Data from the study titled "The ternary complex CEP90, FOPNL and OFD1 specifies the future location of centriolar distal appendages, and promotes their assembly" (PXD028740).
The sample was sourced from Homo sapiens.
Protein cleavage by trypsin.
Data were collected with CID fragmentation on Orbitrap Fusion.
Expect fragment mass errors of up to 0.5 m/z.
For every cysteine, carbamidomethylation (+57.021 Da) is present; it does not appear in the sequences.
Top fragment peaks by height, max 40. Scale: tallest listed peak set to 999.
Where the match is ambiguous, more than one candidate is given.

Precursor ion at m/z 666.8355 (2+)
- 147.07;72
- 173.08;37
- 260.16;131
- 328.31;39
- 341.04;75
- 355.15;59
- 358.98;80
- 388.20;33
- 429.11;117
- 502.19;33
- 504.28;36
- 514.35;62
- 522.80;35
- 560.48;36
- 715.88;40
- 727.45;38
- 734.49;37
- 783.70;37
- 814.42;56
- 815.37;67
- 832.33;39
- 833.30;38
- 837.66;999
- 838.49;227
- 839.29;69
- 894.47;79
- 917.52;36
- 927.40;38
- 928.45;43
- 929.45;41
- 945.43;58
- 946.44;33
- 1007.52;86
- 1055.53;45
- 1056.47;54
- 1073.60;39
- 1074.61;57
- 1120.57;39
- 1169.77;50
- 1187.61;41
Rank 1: SLETENSALQLQ
Assignment confidence: fairly high
Runners-up: none
Modifications: none; Theoretical neutral mass: 1331.6569 Da; Mass error: -0.3 ppm; Share of listed intensity explained: 24%; Bonds covered: 4 of 11; Protein: Lamin-B1 (LMNB1, P20700); Measured neutral mass: 1331.656 Da; Termini: one end was not made by the enzyme; Residues the ladder does not order: S1-A8
Ion assignments:
- y1, 147.07
- y2, 260.16
- y3, 388.20
- b8, 832.33
- b9, 945.43
- b10, 1073.60
- b8-H2O, 814.42
- b8-NH3, 815.37
- b9-H2O, 927.40
- b9-NH3, 928.45
- b10-H2O, 1055.53
- b10-NH3, 1056.47
- a2, 173.08
- a9, 917.52
- b9 M+1, 946.44